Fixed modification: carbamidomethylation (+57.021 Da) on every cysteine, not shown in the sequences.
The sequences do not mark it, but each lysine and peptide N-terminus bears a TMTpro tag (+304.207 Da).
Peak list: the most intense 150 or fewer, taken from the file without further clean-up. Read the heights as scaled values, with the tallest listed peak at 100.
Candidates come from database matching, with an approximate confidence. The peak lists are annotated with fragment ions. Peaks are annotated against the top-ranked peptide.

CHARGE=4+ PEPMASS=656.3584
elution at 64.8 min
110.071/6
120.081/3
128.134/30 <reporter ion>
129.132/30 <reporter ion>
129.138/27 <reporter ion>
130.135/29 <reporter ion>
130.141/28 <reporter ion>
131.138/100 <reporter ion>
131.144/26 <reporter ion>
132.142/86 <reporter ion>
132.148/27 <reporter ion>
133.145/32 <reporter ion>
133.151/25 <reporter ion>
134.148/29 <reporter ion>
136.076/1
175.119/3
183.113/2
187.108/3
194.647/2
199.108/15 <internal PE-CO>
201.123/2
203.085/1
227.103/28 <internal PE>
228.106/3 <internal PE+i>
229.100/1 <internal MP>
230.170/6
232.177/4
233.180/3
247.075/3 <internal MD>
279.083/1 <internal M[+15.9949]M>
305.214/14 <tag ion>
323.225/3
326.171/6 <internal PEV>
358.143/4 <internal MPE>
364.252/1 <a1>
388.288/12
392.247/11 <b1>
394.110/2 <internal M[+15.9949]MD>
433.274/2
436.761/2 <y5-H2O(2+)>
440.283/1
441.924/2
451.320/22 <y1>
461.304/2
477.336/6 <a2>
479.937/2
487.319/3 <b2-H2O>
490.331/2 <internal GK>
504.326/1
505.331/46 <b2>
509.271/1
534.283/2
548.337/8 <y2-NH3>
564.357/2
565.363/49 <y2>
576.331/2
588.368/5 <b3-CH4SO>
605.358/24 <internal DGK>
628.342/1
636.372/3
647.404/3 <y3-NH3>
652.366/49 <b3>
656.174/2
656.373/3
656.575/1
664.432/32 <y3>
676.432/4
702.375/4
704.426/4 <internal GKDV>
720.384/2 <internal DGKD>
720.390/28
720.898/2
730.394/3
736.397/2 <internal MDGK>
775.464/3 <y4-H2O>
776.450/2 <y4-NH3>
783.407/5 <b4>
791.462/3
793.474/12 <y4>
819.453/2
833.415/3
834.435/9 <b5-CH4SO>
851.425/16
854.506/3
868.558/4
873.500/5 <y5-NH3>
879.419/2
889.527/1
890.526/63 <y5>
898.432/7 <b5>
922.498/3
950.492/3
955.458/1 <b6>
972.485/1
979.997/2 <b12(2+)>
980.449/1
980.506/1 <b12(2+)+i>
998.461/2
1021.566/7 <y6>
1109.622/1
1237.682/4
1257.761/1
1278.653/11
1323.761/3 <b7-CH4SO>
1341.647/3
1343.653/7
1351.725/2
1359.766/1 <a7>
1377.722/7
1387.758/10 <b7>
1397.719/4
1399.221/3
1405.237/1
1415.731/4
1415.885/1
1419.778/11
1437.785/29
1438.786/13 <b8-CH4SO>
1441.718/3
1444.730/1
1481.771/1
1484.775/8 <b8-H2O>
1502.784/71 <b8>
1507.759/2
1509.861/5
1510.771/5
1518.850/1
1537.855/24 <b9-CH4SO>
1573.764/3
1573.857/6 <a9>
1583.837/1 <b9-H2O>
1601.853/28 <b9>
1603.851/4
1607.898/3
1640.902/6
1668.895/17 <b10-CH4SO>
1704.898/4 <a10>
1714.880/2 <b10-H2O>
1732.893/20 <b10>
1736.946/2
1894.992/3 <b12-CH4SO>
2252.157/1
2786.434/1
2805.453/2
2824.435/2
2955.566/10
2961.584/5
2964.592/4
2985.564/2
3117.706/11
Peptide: SIM[+15.9949]MDGKDVMPEVNK, probability 0.80; alternatively SIMM[+15.9949]DGKDVMPEVNK, probability 0.15
These differ only in where the modification sits.
From protein: Glucose-6-phosphate isomerase (Gpi, Q6P6V0)
Protein positions: 110-124
Observed mass: 2621.404 Da

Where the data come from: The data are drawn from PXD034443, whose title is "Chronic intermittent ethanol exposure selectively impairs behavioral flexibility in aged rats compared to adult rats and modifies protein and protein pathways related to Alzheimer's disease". Species: Rattus norvegicus. The sample: material: hippocampus; time: aged (70 weeks old at start); tmt mix: ethanol gavage and water gavage rats; fraction: 7. The proteins were cleaved with trypsin. The experiment used Q Exactive HF as its mass spectrometer.